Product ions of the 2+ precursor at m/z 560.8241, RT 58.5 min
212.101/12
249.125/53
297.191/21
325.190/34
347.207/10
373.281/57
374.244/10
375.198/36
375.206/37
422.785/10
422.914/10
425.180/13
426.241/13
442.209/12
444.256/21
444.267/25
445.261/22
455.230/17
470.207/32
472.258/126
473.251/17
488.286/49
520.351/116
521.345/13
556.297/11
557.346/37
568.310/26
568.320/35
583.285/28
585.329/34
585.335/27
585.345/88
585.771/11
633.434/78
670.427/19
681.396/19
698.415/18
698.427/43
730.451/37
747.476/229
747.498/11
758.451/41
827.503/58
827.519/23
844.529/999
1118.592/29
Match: EFPNLFLIK
Chance of being right: 99%
Alternative assignments: none
Formula: C56H85N11O13; Share of listed intensity explained: 74%; Observed mass: 1119.634 Da
Peak assignments: {"212.101": "int. PN", "249.125": "a2", "373.281": "y3", "374.244": "y6^2+", "375.206": "int. NLF", "470.207": "b4-18", "472.258": "int. FPNL", "488.286": "int. NLFL", "520.351": "y4", "583.285": "b5-18", "633.434": "y5", "698.427": "int. PNLFLI", "730.451": "y6-17", "747.476": "y6", "827.503": "y7-17", "844.529": "y7"}

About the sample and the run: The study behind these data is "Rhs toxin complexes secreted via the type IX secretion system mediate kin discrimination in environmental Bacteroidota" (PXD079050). The sample was prepared from Chryseobacterium nematophagum. The sample: material: culture supernatant (secreted proteins); time: overnight culture; extract: TCA precipitation. Protein cleavage by trypsin. The instrument was timsTOF HT.